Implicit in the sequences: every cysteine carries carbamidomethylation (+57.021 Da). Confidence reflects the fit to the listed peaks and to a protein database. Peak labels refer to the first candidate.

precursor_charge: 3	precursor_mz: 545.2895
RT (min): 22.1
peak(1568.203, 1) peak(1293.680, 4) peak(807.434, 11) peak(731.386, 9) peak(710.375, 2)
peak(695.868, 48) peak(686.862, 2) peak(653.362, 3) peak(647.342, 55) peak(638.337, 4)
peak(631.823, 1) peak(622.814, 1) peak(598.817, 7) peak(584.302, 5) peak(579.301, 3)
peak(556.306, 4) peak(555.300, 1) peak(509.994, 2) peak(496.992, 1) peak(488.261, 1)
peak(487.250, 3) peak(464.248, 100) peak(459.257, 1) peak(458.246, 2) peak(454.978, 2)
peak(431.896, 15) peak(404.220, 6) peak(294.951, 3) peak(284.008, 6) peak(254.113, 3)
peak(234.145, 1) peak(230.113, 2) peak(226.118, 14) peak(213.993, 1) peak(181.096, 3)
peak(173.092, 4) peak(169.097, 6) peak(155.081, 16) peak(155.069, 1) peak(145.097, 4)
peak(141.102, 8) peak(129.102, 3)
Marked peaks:
234.145,y2 +SK
459.257,y4 +PQ
556.306,y5 +P
653.362,y6 +P
710.375,y7 +G
807.434,y8 +P
404.220,y8++
555.300,y11++ +SSK
598.817,y12++ +S
1293.680,y13 +P
647.342,y13++
695.868,y14++ +P
464.248,y14+++
731.386,y15++ +A
173.092,b2 +AT
129.102,y1-H2O
638.337,y13-H2O++
686.862,y14-H2O++
155.081,b2-H2O
226.118,b3-H2O
579.301,b13-H2O++
145.097,a2
141.102,int(AP-CO)
169.097,int(AP)
487.250,int(PSSSK)
584.302,int(PPSSSK)
Candidate: ATAPPSSSKPGPPPQSK, probability 0.99
PTMs: none
Intensity explained: 88%
Backbone bonds with an ion: 11 of 16
Protein: Serine/threonine-protein kinase PAK 6 (PAK6, Q9NQU5)
Residues: 270-286
Organism: Homo sapiens
Neutral mass: 1632.847 Da
Order not shown by the fragments: A1-T2, S7-K9, P14-Q15, S16-K17

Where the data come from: The sample was sourced from Homo sapiens. Method used for fragmentation: HCD.